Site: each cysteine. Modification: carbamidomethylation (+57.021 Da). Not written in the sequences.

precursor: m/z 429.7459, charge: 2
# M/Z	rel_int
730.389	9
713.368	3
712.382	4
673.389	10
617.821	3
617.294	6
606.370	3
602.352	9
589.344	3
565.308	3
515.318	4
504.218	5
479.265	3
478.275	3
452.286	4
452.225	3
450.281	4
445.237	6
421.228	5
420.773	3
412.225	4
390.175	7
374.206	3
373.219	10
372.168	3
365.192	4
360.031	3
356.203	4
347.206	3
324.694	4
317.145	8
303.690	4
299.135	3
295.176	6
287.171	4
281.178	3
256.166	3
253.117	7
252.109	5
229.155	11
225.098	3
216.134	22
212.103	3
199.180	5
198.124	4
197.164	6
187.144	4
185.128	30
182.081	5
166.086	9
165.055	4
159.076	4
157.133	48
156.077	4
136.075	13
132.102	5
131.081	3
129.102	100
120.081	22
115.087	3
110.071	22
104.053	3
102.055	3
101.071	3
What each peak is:
y1	166.086
y2	253.117
y3	390.175
y4	504.218
y5	617.294
y6	730.389
b5	606.370
b5(2+)	303.690
b6(2+)	347.206
y3-H2O	372.168
y6-H2O	712.382
y6-NH3	713.368
b4-NH3	452.286
b5-NH3	589.344
b5-NH3(2+)	295.176
prec-NH3(2+)	421.228
internal INH	365.192
internal INHS	452.225
internal LINH	478.275
immonium H	110.071
immonium F	120.081
What it could be:
#1 KLINHSF	75%
#2 KNILHSF	20%
More than one peptide fits the precursor and some of the fragments.
Precursor neutral mass: 857.477 Da

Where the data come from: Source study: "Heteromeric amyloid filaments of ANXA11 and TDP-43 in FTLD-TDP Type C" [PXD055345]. The specimen is from Homo sapiens. Conditions of this sample: material: prefrontal cortex, sarkosyl-insoluble filament extract; clinical group: FTLD-TDP type C; extract: sarkosyl-insoluble, chymotrypsin digest; fraction: 3. Proteins were cut into peptides with chymotrypsin. Instrument used: Q Exactive Plus. Fragmentation used: HCD.